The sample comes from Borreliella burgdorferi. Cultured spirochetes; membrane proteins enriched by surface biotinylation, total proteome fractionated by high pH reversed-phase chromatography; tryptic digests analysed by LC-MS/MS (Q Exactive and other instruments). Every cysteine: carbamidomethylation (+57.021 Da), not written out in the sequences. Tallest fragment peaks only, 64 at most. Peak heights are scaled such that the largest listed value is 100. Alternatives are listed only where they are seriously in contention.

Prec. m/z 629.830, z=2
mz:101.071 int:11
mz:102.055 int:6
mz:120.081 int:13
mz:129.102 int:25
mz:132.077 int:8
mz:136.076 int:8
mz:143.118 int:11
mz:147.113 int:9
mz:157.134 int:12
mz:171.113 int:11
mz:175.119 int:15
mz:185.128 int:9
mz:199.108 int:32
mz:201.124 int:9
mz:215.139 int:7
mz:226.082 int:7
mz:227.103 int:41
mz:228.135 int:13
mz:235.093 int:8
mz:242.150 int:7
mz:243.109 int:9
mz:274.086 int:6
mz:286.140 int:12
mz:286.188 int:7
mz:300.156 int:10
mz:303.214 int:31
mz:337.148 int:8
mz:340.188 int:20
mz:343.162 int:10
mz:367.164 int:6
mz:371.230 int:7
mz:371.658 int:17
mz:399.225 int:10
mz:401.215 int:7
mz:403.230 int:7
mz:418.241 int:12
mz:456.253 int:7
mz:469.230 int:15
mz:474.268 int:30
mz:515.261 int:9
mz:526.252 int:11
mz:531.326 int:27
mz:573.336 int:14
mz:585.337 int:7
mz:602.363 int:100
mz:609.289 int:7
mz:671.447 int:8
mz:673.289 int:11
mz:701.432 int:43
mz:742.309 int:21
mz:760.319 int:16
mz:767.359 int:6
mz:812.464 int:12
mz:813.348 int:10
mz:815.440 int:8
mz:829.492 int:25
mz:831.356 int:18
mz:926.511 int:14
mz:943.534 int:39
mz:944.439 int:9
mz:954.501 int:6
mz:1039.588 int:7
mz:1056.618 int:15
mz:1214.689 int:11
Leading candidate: (ac)-KEIN(deam)EADLRK
Confidence: 65%
Competing matches: (ac)-KEIN(deam)EALDRK (prob. 15%); (ac)-KEINEADLRK as its M+1 isotope (prob. 5%)
Ions assigned under the best match:
mz:101.071 int:11 none
mz:102.055 int:6 immonium E
mz:120.081 int:13 none
mz:129.102 int:25 y1-H2O
mz:132.077 int:8 none
mz:136.076 int:8 none
mz:143.118 int:11 a1
mz:147.113 int:9 y1
mz:157.134 int:12 none
mz:171.113 int:11 b1
mz:175.119 int:15 none
mz:185.128 int:9 none
mz:199.108 int:32 none
mz:201.124 int:9 none
mz:215.139 int:7 none
mz:226.082 int:7 none
mz:227.103 int:41 none
mz:228.135 int:13 none
mz:235.093 int:8 none
mz:242.150 int:7 none
mz:243.109 int:9 none
mz:274.086 int:6 none
mz:286.140 int:12 none
mz:286.188 int:7 y2-NH3
mz:300.156 int:10 b2
mz:303.214 int:31 y2
mz:337.148 int:8 none
mz:340.188 int:20 none
mz:343.162 int:10 none
mz:367.164 int:6 none
mz:371.230 int:7 none
mz:371.658 int:17 none
mz:399.225 int:10 none
mz:401.215 int:7 none
mz:403.230 int:7 none
mz:418.241 int:12 none
mz:456.253 int:7 ADLR internal
mz:469.230 int:15 none
mz:474.268 int:30 none
mz:515.261 int:9 none
mz:526.252 int:11 none
mz:531.326 int:27 y4
mz:573.336 int:14 none
mz:585.337 int:7 y5-NH3
mz:602.363 int:100 y5
mz:609.289 int:7 none
mz:671.447 int:8 none
mz:673.289 int:11 none
mz:701.432 int:43 none
mz:742.309 int:21 none
mz:760.319 int:16 none
mz:767.359 int:6 none
mz:812.464 int:12 none
mz:813.348 int:10 none
mz:815.440 int:8 none
mz:829.492 int:25 none
mz:831.356 int:18 none
mz:926.511 int:14 none
mz:943.534 int:39 none
mz:944.439 int:9 none
mz:954.501 int:6 none
mz:1039.588 int:7 none
mz:1056.618 int:15 none
mz:1214.689 int:11 none